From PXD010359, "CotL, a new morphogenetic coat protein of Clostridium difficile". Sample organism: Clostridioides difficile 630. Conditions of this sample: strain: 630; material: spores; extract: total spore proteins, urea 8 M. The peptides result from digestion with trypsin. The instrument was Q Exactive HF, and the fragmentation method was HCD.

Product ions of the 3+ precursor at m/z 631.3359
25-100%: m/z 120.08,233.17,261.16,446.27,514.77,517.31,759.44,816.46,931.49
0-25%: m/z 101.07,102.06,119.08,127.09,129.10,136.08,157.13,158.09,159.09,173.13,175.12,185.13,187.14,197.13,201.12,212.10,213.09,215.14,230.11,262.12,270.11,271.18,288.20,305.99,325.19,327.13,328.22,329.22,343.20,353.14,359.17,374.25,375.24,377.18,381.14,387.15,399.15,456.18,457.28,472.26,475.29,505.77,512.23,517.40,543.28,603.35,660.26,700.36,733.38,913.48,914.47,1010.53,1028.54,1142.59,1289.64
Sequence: FLITQFGGPN[+0.9840]GELAASLR, probability 0.99
Modified residues: deamidation on N10; Calculated mass: 1890.9840 Da; Backbone bonds with an ion: 15 of 17; From protein: Spore coat protein, manganese catalase (cotD, Q181Y5); Taxon: Clostridioides difficile
Assignments: 101.07 is immonium Q; 102.06 is immonium E; 120.08 is immonium F; 157.13 is int LA-CO; 158.09 is y1-NH3+; 173.13 is int SL-CO; 175.12 is y1+; 185.13 is int LA; 187.14 is int IT-CO; 197.13 is int IT-H2O; 201.12 is int SL; 212.10 is int GGP; 213.09 is int PN[+0.9840]; 215.14 is int IT; 230.11 is int TQ; 233.17 is a2+; 261.16 is b2+; 262.12 is int FGG; 270.11 is int GPN[+0.9840]; 271.18 is y2-NH3+; 288.20 is y2+; 325.19 is int ITQ-H2O; 327.13 is int GGPN[+0.9840]; 328.22 is int LIT; 343.20 is int ITQ; 359.17 is int FGGP; 374.25 is b3+; 375.24 is y3+; 377.18 is int TQF; 399.15 is int PN[+0.9840]GE; 446.27 is y4+; 457.28 is b4-H2O+; 475.29 is b4+; 505.77 is y10-H2O++; 512.23 is int PN[+0.9840]GEL; 514.77 is y10++; 517.31 is y5+; 543.28 is y11++; 603.35 is b5+; 700.36 is y14-H2O++; 759.44 is y7+; 816.46 is y8+; 913.48 is y9-H2O+; 914.47 is y9-NH3+; 931.49 is y9+; 1010.53 is y10-H2O+; 1028.54 is y10+; 1142.59 is y12+; 1289.64 is y13+